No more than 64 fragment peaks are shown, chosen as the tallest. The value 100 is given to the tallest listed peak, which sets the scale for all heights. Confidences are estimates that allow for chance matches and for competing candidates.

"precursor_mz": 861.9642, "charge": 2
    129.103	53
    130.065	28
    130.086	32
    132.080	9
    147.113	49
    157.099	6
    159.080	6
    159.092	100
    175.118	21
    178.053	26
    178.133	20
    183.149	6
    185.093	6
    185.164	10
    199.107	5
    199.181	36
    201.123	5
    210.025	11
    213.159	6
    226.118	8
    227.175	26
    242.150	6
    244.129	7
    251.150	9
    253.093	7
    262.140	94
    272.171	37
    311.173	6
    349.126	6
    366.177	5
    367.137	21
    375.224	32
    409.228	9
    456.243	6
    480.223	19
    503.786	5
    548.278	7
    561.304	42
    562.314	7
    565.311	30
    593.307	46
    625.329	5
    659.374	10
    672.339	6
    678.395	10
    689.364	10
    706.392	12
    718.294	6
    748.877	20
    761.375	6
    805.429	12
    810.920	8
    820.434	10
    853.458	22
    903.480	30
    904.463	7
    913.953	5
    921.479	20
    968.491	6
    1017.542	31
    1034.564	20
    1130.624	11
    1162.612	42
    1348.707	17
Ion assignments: 147.11 y1 | 262.14 y2 | 375.22 y3 | 561.30 y4 | 689.36 y5 | 903.48 y7 | 1017.54 y8 | 1130.62 y9 | 748.88 y12(2+) | 805.43 y13(2+) | 227.18 b2 | 456.24 b4 | 593.31 b5 | 706.39 b6 | 820.43 b7 | 921.48 b8 | 1034.56 b9 | 1162.61 b10 | 1348.71 b11 | 129.10 y1-18 | 130.09 y1-17 | 244.13 y2-18 | 672.34 y5-17 | 625.33 y10-18(2+) | 904.46 b8-17 | 199.18 a2 | 565.31 a5 | 678.40 a6 | 853.46 p-17(2+) | 242.15 internal LQ | 251.15 internal HL | 253.09 internal DH | 366.18 internal DHL | 367.14 internal NDH | 480.22 internal LNDH | 159.09 immonium W
Match: ILNDHLNTLQWIDK
Confidence: almost certain
Modified residues: none
Formula: C78H123N21O23
Calculated monoisotopic mass: 1721.9101 Da
Precursor mass error: +2.2 ppm
Stretches of unproven order: N3-D4

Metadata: The sample is from Dictyostelium discoideum. Recorded for this sample: strain: AX3; genotype: wild type; treatment: immunoprecipitation with anti-O-Ser-fucose antibody; extract: anti-FOS immunoprecipitate. The digestion used trypsin. Run on Q Exactive Plus, fragmented with HCD.